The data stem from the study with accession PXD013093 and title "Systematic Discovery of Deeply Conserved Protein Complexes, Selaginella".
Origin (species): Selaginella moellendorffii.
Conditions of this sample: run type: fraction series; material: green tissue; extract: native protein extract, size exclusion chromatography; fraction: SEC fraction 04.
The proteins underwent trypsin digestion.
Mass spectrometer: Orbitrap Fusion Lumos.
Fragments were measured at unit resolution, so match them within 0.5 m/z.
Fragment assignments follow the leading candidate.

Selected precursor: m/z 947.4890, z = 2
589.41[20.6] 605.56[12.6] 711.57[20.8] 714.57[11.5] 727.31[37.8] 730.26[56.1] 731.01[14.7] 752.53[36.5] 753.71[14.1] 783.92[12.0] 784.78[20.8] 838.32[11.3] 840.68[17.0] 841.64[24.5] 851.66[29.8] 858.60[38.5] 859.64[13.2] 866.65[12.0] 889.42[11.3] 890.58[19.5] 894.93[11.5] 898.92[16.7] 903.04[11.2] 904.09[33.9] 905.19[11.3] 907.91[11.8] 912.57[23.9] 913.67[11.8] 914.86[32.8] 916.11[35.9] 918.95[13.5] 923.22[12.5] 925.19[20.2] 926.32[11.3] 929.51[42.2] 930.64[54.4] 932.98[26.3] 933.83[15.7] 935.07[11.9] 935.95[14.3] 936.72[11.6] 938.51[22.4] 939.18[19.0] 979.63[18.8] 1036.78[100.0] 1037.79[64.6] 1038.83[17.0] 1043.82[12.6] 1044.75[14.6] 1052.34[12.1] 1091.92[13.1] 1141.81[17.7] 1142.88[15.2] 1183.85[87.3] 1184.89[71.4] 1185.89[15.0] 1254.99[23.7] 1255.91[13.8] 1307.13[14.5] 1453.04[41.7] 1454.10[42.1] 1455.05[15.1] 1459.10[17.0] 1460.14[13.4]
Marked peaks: {"y6": 589.41, "y7 +Y": 752.53, "y8 +V": 851.66, "y9 +Q": 979.63, "y10 +G": 1036.78, "y11 +F": 1183.85, "y12 +A": 1254.99, "y14 +PT": 1453.04, "y14^2": 727.31, "b7": 711.57, "b8 +F": 858.60, "b10 +GQ": 1043.82, "b8-18": 840.68, "b8-17 or y16^2": 841.64, "y7 13C": 753.71, "b8 13C": 859.64, "y10 13C": 1037.79, "y11 13C": 1184.89, "y12 13C": 1255.91, "y14 13C": 1454.10}
Suggested sequence: VLDNPTAFGQVYNISGAK
Posterior probability: 0.99
Chemical formula: C85H132N22O27
Share of listed intensity explained: 47%
Backbone bonds with an ion: 8 of 17
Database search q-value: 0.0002
Observed mass: 1892.963 Da
Residues whose order the peaks leave open: V1-N4, P5-T6, N13-K18